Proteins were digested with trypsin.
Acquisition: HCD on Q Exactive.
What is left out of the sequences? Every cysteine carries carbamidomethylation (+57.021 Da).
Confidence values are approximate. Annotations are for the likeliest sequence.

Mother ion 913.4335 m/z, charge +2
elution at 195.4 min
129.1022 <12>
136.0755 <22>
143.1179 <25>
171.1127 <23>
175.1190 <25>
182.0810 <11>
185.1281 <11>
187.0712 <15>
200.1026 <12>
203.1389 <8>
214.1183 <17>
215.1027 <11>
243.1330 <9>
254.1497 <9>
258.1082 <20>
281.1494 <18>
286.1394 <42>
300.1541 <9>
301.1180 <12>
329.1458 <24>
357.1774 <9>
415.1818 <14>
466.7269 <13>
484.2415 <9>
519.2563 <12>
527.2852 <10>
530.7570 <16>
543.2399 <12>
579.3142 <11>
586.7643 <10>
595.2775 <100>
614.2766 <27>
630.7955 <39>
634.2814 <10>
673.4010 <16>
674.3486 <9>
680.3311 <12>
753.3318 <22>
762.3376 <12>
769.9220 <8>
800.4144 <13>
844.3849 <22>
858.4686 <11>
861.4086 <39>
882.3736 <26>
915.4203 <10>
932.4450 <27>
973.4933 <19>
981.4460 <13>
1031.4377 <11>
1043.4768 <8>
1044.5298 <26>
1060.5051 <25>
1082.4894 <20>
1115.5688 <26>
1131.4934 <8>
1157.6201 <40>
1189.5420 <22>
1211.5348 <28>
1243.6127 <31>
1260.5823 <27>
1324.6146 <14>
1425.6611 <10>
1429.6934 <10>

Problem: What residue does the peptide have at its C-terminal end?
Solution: Y, that is, tyrosine.

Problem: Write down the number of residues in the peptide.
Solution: Residues: 17.

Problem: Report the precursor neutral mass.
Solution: That works out to 1824.852 Da: (m/z − 1.00728) × 2.

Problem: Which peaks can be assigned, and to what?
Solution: {"136.0755": "imm(Y)", "182.0810": "y1", "185.1281": "b2", "281.1494": "y2", "286.1394": "internal AVD", "300.1541": "internal EAV", "329.1458": "internal AQE", "357.1774": "internal AVDA", "415.1818": "internal EAVD", "519.2563": "b5", "634.2814": "b6", "762.3376": "b7", "844.3849": "b8-NH3", "861.4086": "b8", "915.4203": "b9-NH3", "932.4450": "b9", "1043.4768": "b10-NH3", "1060.5051": "b10", "1189.5420": "b11", "1260.5823": "b12"}

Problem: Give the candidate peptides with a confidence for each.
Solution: LAGNYDQVAQEAVDAVY (almost certain)

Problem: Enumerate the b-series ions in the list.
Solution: b2, b5, b6, b7, b8, b9, b10, b11 and b12.

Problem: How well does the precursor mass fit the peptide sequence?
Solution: Taking 913.4338 as the calculated m/z, the error equals -0.3 ppm.